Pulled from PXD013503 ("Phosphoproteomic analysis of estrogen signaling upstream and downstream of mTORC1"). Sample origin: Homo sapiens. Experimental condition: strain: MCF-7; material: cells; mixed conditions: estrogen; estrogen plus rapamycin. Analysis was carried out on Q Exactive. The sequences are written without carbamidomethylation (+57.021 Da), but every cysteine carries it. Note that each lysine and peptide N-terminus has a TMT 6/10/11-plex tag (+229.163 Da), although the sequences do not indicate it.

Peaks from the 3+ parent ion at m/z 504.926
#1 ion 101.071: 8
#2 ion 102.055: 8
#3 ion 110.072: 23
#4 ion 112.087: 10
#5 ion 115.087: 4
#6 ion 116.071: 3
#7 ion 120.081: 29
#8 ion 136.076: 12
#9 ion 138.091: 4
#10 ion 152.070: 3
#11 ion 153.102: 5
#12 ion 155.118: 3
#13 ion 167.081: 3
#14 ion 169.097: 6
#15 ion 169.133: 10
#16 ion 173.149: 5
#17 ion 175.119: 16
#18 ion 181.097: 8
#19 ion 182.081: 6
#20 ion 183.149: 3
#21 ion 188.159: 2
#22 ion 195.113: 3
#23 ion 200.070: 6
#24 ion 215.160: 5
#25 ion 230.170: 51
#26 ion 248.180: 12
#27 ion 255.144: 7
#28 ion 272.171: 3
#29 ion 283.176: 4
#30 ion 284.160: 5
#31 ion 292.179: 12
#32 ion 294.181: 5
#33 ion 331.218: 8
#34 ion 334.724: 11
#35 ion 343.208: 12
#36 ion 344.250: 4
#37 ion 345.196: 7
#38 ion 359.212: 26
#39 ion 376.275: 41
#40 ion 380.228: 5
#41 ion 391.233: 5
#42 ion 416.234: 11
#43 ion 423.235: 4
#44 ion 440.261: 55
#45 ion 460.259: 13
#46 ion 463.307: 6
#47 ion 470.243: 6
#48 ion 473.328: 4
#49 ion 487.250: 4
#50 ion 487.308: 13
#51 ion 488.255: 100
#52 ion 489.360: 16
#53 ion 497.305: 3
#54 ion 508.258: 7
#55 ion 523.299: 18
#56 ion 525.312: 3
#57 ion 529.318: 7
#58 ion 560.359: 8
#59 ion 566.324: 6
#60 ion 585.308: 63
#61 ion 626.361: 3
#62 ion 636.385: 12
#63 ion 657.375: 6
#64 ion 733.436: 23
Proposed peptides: {"EEPPPLT[Phospho]PPAR": 0.98}
Protein match: 182 kDa tankyrase-1-binding protein (TNKS1BP1, Q9C0C2)
Location: 125-135
Species: Homo sapiens
Observed mass: 1511.756 Da
Order taken from the database: P4-T7, P9-A10
Fragment ions:
- immonium E, 102.06
- immonium R-NH3, 112.09
- int. PA, 169.10
- y1, 175.12
- int. PP, 195.11
- whole tag, 230.17
- a1, 331.22
- y3, 343.21
- b1, 359.21
- y4-NH3, 423.24
- y4, 440.26
- a2, 460.26
- b2-H2O, 470.24
- b2, 488.26
- y5-H3PO4, 523.30
- b3, 585.31
- y6-H3PO4, 636.39
- y7-H3PO4, 733.44